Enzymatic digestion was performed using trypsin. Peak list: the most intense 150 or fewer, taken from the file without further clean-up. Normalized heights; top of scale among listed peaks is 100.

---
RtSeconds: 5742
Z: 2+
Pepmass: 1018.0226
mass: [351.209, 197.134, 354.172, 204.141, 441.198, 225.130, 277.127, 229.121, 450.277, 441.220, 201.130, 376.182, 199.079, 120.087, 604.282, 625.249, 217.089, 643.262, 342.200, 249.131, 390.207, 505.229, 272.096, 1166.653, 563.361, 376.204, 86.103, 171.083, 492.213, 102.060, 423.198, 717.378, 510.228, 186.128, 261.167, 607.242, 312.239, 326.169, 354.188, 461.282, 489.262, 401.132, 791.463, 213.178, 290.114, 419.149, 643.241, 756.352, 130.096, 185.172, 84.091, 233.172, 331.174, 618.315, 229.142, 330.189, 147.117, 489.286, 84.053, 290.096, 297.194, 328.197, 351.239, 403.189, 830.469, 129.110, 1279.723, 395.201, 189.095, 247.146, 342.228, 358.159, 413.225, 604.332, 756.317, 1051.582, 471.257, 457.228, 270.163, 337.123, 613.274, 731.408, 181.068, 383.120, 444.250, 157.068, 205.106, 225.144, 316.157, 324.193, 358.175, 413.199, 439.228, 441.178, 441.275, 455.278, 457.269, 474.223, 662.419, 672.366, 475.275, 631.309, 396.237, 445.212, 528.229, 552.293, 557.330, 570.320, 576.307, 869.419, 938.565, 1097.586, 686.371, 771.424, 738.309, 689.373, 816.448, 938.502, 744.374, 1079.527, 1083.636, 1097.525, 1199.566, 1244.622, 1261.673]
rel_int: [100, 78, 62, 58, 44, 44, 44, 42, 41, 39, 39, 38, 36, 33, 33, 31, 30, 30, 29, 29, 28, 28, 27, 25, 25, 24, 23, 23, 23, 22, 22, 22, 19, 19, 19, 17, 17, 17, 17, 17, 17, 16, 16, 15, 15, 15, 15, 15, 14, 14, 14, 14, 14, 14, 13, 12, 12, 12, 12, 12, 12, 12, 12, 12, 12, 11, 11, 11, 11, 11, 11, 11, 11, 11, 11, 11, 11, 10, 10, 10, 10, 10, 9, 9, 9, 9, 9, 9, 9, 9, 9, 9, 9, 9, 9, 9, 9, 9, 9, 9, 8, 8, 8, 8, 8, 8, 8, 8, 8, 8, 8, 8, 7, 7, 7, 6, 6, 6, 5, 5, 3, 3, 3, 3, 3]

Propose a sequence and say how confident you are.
{"(pyro)-QLESSDLLDLFEVLVFGK": 0.99}

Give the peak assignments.
y1 at 147.117, y2 at 204.141, y3 at 351.209, y4 at 450.277, y5 at 563.361, y6 at 662.419, y7 at 791.463, y8 at 938.565, y9 at 1051.582, y10 at 1166.653, y11 at 1279.723, b2 at 225.130, b3 at 354.172, b4 at 441.198, b5 at 528.229, b6 at 643.262, b7 at 756.352, b8 at 869.419, b10 at 1097.525, b11 at 1244.622, y2-H2O at 186.128, b4-H2O at 423.198, b5-H2O at 510.228, b6-H2O at 625.249, b10-H2O at 1079.527, a2 at 197.134, a3 at 326.169, internal SSD at 290.096, internal SDL at 316.157, internal LFE at 390.207, internal SSDL at 403.189, internal ESSD at 419.149, internal EVLV at 441.275, internal DLLD at 457.228, internal DLFE at 505.229

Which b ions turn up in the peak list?
b2, b3, b4, b5, b6, b7, b8, b10 and b11.

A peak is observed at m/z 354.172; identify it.
m/z 354.172 is due to b3, that is, the first 3 residues (QLE), charge 1+.